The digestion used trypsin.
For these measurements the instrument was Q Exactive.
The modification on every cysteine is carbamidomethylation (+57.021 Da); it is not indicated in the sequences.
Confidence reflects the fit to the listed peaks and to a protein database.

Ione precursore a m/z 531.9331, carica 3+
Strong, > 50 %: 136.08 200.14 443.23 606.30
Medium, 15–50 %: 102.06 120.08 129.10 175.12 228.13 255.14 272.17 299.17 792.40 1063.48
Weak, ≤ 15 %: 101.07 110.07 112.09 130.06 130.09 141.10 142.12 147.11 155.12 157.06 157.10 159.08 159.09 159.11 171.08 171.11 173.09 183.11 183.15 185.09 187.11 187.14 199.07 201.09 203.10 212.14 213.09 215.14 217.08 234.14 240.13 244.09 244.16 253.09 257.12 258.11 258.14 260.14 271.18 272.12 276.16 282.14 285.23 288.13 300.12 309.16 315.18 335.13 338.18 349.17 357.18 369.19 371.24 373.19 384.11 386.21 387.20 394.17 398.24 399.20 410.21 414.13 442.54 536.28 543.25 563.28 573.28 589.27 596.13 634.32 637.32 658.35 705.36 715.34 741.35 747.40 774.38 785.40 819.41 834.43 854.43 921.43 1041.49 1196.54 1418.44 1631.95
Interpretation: NIAVSSTESVYGNPR, probability 99%
Formula: C67H108N20O25 | Intensity explained: 58% | Protein: Dipeptidase (HMPREF9195_01926, A0AA87NL07) | Location: 98-112 | Measured neutral mass: 1592.777 Da
Ions assigned: 102.06 = imm. E; 112.09 = imm. R-NH3; 136.08 = imm. Y; 159.11 = int(VS-CO); 171.11 = int(AV); 175.12 = y(1); 187.11 = int(VS); 199.07 = int(ES-H2O); 200.14 = a(2); 217.08 = int(ES); 228.13 = b(2); 240.13 = int(AVS-H2O); 255.14 = y(2)-NH3; 258.14 = int(AVS); 271.18 = a(3); 272.17 = y(2); 282.14 = b(3)-NH3; 299.17 = b(3); 335.13 = int(YGN); 369.19 = y(3)-NH3; 386.21 = y(3); 398.24 = b(4); 443.23 = y(4); 589.27 = y(5)-NH3; 606.30 = y(5); 705.36 = y(6); 792.40 = y(7); 921.43 = y(8); 1196.54 = y(11)